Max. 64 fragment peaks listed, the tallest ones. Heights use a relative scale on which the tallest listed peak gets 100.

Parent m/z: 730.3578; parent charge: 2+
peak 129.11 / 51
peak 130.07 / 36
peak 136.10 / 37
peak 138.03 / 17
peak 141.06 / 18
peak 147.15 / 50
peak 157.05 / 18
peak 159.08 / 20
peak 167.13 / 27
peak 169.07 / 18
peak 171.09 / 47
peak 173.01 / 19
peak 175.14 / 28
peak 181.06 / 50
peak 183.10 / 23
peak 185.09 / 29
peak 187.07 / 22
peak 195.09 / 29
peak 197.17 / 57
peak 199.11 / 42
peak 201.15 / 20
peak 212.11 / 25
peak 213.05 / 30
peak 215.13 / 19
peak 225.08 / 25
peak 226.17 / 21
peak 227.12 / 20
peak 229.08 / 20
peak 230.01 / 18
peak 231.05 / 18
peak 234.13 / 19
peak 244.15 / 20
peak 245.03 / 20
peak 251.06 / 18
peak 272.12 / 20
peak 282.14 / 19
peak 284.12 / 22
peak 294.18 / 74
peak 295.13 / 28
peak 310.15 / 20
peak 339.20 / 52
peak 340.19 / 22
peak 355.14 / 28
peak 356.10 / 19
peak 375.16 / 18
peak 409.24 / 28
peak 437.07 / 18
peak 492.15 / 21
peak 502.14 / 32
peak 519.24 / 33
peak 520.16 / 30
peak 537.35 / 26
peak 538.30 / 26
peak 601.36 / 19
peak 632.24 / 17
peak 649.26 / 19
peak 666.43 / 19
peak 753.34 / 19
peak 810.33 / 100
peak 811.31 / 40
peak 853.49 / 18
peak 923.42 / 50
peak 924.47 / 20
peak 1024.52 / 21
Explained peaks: 810.33 -> y7 | 294.18 -> y2 | 197.17 -> a2 | 339.20 -> b3 | 129.11 -> y1-H2O | 923.42 -> y8 | 147.15 -> y1 | 811.31 -> y7 iso1 | 519.24 -> b5-H2O | 409.24 -> y3 | 538.30 -> y4 | 537.35 -> b5 | 225.08 -> b2 | 1024.52 -> y9 | 924.47 -> y8 iso1 | 649.26 -> y5-NH3 | 753.34 -> y6 | 666.43 -> y5
Matches:
  (-17.03)-QINPTLGSQEDFK - 99%
Modifications: ammonia loss on the N-terminus | Molecular formula: C64H98N16O23 | Monoisotopic mass: 1458.6991 Da | Precursor mass error: +1.4 ppm | Protein match: Amino acid transporter heavy chain SLC3A2 (Slc3a2, P10852) | Species: Mus musculus | Order not shown by the fragments: Q1-I2

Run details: Sample: Mus musculus. Data acquired on Orbitrap Fusion Lumos. Fragment masses are of low resolution, good to about 0.5 m/z.